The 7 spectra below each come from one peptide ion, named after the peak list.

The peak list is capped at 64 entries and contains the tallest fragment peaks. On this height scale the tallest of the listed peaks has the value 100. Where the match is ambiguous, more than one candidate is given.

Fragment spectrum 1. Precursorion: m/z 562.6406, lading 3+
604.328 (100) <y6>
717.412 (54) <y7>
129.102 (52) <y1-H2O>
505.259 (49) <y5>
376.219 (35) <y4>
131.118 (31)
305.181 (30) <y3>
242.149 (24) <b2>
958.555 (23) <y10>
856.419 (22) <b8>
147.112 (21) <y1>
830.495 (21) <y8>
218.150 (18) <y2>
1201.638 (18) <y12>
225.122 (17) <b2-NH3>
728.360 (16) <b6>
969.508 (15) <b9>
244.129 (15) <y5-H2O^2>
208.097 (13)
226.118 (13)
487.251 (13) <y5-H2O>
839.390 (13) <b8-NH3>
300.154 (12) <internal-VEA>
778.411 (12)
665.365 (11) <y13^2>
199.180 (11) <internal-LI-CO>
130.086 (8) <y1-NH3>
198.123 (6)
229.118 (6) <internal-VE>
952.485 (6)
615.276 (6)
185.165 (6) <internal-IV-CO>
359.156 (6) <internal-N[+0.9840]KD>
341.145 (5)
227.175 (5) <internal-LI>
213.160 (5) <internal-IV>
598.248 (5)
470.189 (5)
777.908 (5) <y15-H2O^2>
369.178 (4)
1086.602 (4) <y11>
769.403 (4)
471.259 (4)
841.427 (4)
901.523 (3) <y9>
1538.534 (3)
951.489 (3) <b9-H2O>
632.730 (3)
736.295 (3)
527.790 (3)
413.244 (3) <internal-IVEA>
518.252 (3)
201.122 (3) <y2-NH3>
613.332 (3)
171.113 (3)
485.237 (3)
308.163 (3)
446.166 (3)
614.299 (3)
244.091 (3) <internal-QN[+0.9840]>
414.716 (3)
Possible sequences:
  LQN[+0.9840]KDQGALIVEASAK, probability 0.98
Matched intensity: 81%

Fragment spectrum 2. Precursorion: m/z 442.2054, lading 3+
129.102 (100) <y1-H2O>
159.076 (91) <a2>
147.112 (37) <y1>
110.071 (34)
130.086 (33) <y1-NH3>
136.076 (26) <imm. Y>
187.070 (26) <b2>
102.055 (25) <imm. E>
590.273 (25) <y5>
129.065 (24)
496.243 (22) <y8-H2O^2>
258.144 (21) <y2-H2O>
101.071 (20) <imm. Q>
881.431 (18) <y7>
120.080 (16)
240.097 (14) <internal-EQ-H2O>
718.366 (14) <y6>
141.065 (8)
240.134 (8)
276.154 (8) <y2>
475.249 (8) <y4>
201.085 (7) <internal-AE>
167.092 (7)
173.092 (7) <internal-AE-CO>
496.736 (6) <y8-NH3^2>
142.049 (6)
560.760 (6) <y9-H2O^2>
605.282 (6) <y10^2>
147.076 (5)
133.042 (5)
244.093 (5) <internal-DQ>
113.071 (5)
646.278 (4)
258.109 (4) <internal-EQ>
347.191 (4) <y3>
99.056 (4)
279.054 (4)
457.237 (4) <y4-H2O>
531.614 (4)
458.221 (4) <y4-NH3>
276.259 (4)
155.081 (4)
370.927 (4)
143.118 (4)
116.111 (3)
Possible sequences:
  N[+0.9840]AEQYKDQAEK, probability 0.99
Matched intensity: 78%

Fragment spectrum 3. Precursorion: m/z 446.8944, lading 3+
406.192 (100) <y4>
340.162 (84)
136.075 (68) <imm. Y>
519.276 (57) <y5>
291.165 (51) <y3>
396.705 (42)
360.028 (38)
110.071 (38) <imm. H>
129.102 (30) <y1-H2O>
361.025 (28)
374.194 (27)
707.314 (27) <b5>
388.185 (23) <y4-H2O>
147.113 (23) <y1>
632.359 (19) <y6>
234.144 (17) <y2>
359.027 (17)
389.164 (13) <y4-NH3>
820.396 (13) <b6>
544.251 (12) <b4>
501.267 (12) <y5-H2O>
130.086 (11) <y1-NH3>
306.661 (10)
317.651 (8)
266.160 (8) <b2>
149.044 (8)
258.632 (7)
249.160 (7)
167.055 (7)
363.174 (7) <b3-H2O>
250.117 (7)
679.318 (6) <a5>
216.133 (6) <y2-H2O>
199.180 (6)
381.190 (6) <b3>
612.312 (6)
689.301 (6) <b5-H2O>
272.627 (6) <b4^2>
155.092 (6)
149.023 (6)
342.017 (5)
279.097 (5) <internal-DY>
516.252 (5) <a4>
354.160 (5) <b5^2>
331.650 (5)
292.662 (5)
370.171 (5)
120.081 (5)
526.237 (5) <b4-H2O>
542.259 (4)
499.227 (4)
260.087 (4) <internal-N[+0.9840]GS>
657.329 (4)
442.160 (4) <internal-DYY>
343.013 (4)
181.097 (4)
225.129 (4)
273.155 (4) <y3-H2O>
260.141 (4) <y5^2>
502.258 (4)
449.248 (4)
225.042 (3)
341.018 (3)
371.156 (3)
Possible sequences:
  HKDYYIIN[+0.9840]GSK, probability 0.99
Matched intensity: 61%

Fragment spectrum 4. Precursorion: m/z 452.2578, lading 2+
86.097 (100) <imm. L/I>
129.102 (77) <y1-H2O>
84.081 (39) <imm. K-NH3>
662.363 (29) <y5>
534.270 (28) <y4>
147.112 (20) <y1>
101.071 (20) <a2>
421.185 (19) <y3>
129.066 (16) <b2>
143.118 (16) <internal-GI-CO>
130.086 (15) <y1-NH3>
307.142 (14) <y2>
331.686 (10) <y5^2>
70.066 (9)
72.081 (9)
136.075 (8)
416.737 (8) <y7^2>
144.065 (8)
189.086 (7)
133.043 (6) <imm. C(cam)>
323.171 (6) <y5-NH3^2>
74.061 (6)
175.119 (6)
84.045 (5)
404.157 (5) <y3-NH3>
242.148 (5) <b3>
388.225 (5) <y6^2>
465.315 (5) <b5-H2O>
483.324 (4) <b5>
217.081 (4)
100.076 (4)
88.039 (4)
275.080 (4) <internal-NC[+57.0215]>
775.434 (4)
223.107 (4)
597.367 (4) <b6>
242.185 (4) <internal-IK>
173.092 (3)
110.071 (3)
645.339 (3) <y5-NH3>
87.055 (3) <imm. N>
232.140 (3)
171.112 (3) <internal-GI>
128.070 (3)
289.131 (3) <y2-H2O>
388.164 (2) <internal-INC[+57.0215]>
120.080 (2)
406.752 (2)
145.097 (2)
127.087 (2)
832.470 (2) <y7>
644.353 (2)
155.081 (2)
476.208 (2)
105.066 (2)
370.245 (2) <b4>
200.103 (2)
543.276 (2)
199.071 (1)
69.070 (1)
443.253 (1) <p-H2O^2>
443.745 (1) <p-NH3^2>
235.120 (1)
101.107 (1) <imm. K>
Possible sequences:
  AGIKINC[+57.0215]K, probability 0.99
Matched intensity: 81%

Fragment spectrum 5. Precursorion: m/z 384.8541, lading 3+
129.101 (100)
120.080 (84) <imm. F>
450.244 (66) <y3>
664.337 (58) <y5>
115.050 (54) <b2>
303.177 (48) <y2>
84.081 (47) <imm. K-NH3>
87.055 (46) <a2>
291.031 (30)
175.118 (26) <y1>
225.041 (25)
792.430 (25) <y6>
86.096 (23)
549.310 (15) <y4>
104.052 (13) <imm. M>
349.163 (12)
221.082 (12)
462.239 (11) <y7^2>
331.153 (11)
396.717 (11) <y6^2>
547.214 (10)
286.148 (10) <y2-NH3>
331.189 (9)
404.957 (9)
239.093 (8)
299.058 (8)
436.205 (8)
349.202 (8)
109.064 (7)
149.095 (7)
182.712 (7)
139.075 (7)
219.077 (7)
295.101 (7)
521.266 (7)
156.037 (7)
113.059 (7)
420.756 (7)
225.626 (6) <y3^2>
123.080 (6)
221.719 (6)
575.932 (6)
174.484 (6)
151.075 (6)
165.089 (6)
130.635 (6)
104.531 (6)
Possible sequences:
  GGN[+0.9840]MKDVFQR, probability 0.99
Matched intensity: 57%

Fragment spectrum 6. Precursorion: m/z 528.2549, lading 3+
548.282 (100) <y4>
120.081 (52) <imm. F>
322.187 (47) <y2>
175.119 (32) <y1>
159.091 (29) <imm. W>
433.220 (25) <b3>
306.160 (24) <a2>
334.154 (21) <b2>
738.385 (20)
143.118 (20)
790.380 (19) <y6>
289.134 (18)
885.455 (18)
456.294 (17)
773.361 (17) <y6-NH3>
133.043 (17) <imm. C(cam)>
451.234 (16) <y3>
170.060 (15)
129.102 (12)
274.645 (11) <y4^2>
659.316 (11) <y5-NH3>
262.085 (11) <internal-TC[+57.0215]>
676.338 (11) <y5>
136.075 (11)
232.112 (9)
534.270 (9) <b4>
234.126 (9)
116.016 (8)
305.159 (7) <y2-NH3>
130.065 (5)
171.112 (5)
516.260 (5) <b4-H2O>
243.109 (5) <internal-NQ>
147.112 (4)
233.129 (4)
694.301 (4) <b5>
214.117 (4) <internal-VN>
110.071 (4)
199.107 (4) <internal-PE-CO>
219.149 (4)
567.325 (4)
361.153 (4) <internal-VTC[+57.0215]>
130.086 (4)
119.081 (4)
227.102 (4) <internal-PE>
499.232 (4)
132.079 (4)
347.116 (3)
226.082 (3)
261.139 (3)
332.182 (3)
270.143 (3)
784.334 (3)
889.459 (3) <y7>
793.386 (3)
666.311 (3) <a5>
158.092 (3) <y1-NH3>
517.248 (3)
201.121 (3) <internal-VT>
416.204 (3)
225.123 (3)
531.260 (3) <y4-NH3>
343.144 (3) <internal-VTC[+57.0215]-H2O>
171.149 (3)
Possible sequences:
  WFVTC[+57.0215]VNQPEFR, probability 0.99
Matched intensity: 68%

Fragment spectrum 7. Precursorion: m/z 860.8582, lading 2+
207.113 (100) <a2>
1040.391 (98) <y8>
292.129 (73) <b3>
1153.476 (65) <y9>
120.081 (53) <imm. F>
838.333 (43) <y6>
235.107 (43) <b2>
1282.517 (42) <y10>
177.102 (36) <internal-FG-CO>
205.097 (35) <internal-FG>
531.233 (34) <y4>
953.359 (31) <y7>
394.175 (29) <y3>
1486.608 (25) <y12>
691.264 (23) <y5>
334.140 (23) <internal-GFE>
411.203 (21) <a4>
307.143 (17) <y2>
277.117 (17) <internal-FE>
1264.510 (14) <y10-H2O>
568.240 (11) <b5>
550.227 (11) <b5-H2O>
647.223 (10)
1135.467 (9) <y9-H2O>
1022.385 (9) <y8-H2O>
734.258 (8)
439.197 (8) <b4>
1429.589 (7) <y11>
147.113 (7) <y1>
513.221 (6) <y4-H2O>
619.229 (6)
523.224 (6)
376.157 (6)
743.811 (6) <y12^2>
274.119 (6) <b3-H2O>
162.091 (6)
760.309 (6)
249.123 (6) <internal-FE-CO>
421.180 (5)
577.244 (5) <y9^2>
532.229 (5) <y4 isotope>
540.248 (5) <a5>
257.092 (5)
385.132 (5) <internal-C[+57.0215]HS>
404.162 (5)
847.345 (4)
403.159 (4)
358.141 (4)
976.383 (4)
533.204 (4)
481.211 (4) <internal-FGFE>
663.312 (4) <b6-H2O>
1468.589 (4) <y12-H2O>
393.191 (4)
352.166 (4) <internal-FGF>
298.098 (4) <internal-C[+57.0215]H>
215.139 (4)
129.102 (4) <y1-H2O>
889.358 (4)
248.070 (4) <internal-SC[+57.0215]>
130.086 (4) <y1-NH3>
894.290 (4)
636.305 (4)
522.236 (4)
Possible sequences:
  SFGFELSDFC[+57.0215]HSC[+57.0215]K, probability 0.99
Matched intensity: 90%

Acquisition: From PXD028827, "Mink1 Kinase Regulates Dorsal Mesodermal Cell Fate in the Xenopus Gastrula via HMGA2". The sample derives from Xenopus tropicalis. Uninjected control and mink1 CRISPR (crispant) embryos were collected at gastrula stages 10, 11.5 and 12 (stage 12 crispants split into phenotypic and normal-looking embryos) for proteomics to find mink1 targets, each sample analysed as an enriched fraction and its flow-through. Measurements were performed with LTQ Orbitrap Elite as the instrument.